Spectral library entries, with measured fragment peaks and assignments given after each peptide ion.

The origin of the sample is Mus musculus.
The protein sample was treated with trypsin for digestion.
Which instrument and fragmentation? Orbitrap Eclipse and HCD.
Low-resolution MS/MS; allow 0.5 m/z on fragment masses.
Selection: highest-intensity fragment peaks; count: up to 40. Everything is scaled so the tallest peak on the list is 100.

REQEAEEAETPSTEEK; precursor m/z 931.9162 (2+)
(240.08 9.96)
(276.19 35.12) "y2"
(387.00 19.10)
(405.21 25.25) "y3"
(415.23 10.76)
(465.49 18.49)
(472.15 11.03)
(505.30 10.63)
(506.45 8.88)
(543.89 21.99)
(544.60 14.49)
(552.77 11.06)
(563.16 8.62)
(564.15 9.37)
(587.48 8.98) "b10++"
(628.11 11.57)
(690.20 56.34) "y6"
(720.78 11.38)
(743.37 16.34) "b6"
(760.98 11.97)
(766.48 13.06)
(785.27 24.56)
(791.47 20.95) "y7"
(858.97 12.03)
(862.39 9.33)
(871.90 10.33)
(872.29 22.08) "b7"
(889.92 9.25)
(900.57 17.09)
(913.75 41.24)
(914.66 11.36)
(916.87 13.40)
(920.11 16.76)
(922.97 29.39) "parent-H2O++"
(923.45 36.85)
(923.88 13.07)
(927.90 11.01)
(936.08 10.72)
(943.32 12.63) "b8"
(1072.72 100.00) "b9"
Assignment confidence: 0.99

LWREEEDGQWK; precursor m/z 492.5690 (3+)
(187.17 11.84)
(235.13 7.91)
(272.18 9.92) "a2"
(333.23 17.18) "y2"
(343.51 6.89)
(357.83 20.70) "b5++"
(399.88 11.79)
(400.95 6.43)
(415.61 6.32)
(435.22 8.06)
(440.24 6.66)
(443.27 6.05) "y3-H2O"
(459.79 7.20)
(464.39 6.69)
(472.23 6.74)
(475.27 17.55)
(480.96 6.10)
(483.64 18.64)
(487.12 10.55)
(518.30 20.98) "y4"
(519.35 7.52) "y4 isotope"
(580.07 15.72)
(588.71 38.94) "y9++"
(589.26 19.40)
(592.37 9.10)
(601.30 8.10)
(633.53 23.77) "y5"
(664.19 5.71)
(672.66 17.10)
(673.31 22.72)
(681.77 100.00) "y10++"
(682.43 88.03)
(714.42 13.76) "b5"
(716.36 5.70)
(721.49 13.64)
(722.31 5.64)
(730.27 6.25)
(762.39 7.37) "y6"
(845.30 10.38)
(1030.43 11.05)
Assignment confidence: 0.99

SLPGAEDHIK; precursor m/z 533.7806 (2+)
(186.02 2.67)
(199.13 3.59)
(201.13 6.64) "b2"
(260.23 2.84) "y2"
(304.15 2.58)
(311.17 3.46)
(397.25 4.80) "y3"
(420.69 2.91)
(424.77 13.22) "y8-H2O++"
(426.43 3.01)
(433.77 100.00) "y8++"
(434.43 2.69)
(435.15 3.29)
(470.03 5.53)
(477.29 3.44)
(481.49 2.50)
(484.77 6.87)
(494.31 2.51) "y4-H2O"
(498.17 2.83)
(501.47 3.58)
(512.81 2.47)
(525.04 8.75) "parent-H2O++"
(527.71 2.53)
(588.42 2.49)
(607.29 7.40)
(641.32 2.37) "y5"
(642.28 9.43) "a7"
(712.50 5.88) "y6"
(719.64 2.38)
(720.42 6.10)
(739.32 2.92)
(743.85 2.49)
(769.39 14.66) "y7"
(770.05 3.27)
(810.39 16.82)
(840.55 8.06)
(848.40 8.63) "y8-H2O"
(866.45 26.78) "y8"
(867.12 3.38)
(868.39 3.01)
Assignment confidence: 0.99

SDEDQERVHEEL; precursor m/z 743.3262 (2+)
(203.09 9.99) "b2"
(243.13 8.76) "y2-H2O"
(253.26 36.09)
(270.25 7.72)
(298.16 11.05)
(383.30 26.53)
(385.27 8.32)
(470.27 20.66)
(472.32 8.03)
(512.01 12.57)
(527.19 18.67) "y4"
(529.48 13.23)
(534.59 20.33)
(535.13 9.19)
(539.52 45.49)
(548.85 37.42) "b9++"
(557.37 100.00)
(599.30 15.29)
(613.10 42.19) "b10++"
(613.60 14.03)
(630.17 10.28)
(633.24 12.25)
(642.22 18.55) "y10++"
(654.31 8.03)
(663.73 10.35)
(677.73 69.39) "b11++"
(686.72 13.11)
(707.35 8.51)
(715.43 8.44)
(716.14 9.05)
(725.56 45.68)
(734.23 25.58) "parent-H2O++"
(734.79 18.88)
(745.36 33.25)
(782.43 12.87) "y6"
(860.34 20.32) "b7"
(931.34 9.04)
(944.50 12.61)
(959.33 25.64) "b8"
(1039.52 8.08) "y8"
Assignment confidence: 0.99